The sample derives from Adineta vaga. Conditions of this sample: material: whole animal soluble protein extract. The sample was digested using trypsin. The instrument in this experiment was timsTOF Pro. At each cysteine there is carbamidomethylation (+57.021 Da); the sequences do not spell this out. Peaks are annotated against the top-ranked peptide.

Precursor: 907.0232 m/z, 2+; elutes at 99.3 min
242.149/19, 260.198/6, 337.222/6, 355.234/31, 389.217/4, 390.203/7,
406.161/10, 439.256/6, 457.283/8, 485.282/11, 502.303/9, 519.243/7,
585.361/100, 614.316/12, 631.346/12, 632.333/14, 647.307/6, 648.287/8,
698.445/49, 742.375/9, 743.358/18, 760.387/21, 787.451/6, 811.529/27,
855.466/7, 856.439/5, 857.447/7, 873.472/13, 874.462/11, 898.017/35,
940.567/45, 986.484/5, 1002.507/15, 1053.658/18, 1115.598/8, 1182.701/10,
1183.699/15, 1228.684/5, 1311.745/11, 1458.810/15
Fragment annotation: 260.198 = y2, 585.361 = y5, 698.445 = y6, 811.529 = y7, 940.567 = y8, 1053.658 = y9, 1182.701 = y10, 1311.745 = y11, 1458.810 = y12, 242.149 = b2, 355.234 = b3, 502.303 = b4, 631.346 = b5, 760.387 = b6, 873.472 = b7, 1002.507 = b8, 1115.598 = b9, 1228.684 = b10, 337.222 = b3-H2O, 614.316 = b5-NH3, 742.375 = b6-H2O, 743.358 = b6-NH3, 855.466 = b7-H2O, 856.439 = b7-NH3, 898.017 = precursor-H2O++, 390.203 = IFE internal, 406.161 = FEE internal, 439.256 = IIPD internal, 519.243 = IFEE internal
Best candidate: QLIFEEIEIIPDLLK
Match confidence: 99%
Modified residues: none
Formula: C86H141N17O25
Calculated mass: 1812.0285 Da
Intensity explained: 85%
Backbone bonds with an ion: 10 of 14
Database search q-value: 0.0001
Neutral mass: 1812.032 Da
Residues the ladder does not order: Q1-L2, P11-L13, L14-K15